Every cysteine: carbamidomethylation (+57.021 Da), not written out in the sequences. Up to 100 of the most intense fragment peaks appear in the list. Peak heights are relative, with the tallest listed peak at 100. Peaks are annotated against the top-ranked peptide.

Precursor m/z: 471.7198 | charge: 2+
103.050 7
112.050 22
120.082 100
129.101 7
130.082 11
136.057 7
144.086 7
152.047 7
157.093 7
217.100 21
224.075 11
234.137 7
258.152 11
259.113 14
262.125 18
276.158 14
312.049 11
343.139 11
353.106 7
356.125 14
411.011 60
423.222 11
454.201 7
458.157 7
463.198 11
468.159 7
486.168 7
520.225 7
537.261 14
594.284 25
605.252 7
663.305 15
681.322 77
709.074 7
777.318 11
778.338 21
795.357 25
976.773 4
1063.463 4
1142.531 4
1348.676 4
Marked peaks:
- F immonium, 120.082
- y1-H2O, 129.101
- y2, 276.158
- y3, 423.222
- precursor-NH3++, 463.198
- b5, 520.225
- y4, 537.261
- y5, 594.284
- y6-H2O, 663.305
- y6, 681.322
- y7-NH3, 778.338
- y7, 795.357
Candidates:
1) FNSGNFEK | very strong
Formula: C42H59N11O14 | Precursor error: +0.8 ppm | Backbone bonds with an ion: 6 of 7 | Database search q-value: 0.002 | Measured neutral mass: 941.425 Da

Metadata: The sample comes from Arabidopsis thaliana. Cleaved with trypsin. Instrument used: TripleTOF 5600.